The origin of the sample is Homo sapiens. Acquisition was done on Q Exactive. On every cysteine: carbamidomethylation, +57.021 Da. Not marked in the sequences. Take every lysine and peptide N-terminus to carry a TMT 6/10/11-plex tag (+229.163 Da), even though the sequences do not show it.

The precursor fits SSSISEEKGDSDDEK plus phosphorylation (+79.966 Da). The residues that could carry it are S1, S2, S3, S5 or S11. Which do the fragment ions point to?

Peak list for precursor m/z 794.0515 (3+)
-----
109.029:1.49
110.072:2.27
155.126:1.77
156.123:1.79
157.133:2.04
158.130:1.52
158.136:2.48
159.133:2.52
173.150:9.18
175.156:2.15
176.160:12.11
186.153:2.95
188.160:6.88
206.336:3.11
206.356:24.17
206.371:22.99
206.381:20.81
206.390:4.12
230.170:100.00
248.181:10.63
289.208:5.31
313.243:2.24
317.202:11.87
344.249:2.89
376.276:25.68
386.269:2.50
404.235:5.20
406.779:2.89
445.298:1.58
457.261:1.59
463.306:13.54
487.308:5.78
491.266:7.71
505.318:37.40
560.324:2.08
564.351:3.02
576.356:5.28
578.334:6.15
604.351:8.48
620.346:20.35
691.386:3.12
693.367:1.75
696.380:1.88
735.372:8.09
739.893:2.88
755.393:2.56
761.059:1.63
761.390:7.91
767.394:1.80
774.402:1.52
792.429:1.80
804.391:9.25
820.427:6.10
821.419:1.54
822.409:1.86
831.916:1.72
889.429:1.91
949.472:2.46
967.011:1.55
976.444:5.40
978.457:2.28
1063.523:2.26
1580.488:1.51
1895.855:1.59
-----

The signal assigned to b(5) at 691.386, b(10)^2 at 739.893 and b(6) at 820.427 is compatible with S11 and not with S5. A modification at S11 accounts for b(3) at 491.266, b(4) at 604.351 and b(6) at 820.427, whereas one at S3 does not. S11 fits b(3) at 491.266, b(4) at 604.351 and b(6) at 820.427; the alternative, S2, fails to. Modified at S11: SSSISEEKGDS[Phospho]DDEK.

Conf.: high, 99%
What each peak is: cleaved tag (230.17); a(1) (289.21); b(1) (317.20); y(1) (376.28); b(2) (404.24); y(2)-H2O (487.31); b(3) (491.27); y(2) (505.32); a(4) (576.36); b(4) (604.35); y(3) (620.35); b(5) (691.39); y(4) (735.37); b(10)^2 (739.89); p-H3PO4^3 (761.39); b(11)-H3PO4^2 (774.40); a(6) (792.43); y(5)-H3PO4 (804.39); b(6) (820.43); b(6) M+1 (821.42); b(12)-H3PO4^2 (831.92); b(13)-H3PO4^2 (889.43); b(7) (949.47); y(7)-H3PO4 (976.44)